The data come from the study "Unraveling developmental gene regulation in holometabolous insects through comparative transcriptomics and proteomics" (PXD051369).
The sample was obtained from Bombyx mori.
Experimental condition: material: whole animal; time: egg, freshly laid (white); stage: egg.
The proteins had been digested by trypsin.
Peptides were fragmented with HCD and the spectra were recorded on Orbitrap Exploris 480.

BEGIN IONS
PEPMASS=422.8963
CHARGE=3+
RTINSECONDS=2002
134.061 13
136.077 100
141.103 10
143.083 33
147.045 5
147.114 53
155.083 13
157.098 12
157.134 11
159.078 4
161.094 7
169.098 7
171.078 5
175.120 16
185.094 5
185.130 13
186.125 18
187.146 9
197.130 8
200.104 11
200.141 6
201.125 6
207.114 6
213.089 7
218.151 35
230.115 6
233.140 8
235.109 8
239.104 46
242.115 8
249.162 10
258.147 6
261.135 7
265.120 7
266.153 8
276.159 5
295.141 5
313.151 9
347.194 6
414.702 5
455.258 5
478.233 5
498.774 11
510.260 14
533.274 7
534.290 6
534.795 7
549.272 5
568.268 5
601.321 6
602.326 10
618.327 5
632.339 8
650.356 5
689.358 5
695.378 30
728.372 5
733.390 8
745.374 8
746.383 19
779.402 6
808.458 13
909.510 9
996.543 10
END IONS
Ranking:
1. GAAASTIK(+57.02)YEAK	90%
PTMs: carbamidomethylation on K8; Formula: C55H91N15O19; Monoisotopic mass: 1265.6616 Da; Intensity explained: 49%; Measured neutral mass: 1265.667 Da; Residues the ladder does not order: G1-A3
Peak identities: 136.077 is immonium Y; 143.083 is int AA; 147.114 is y1; 159.078 is int AS; 200.104 is b3; 200.141 is y2-H2O; 201.125 is y2-NH3; 218.151 is y2; 230.115 is int AAS; 347.194 is y3; 455.258 is y7 2+; 478.233 is int K(+57.02)YE; 498.774 is y8 2+; 510.260 is y4; 534.290 is y9 2+; 534.795 is y9 2+ 13C; 549.272 is int K(+57.02)YEA; 695.378 is y5; 808.458 is y6; 909.510 is y7; 996.543 is y8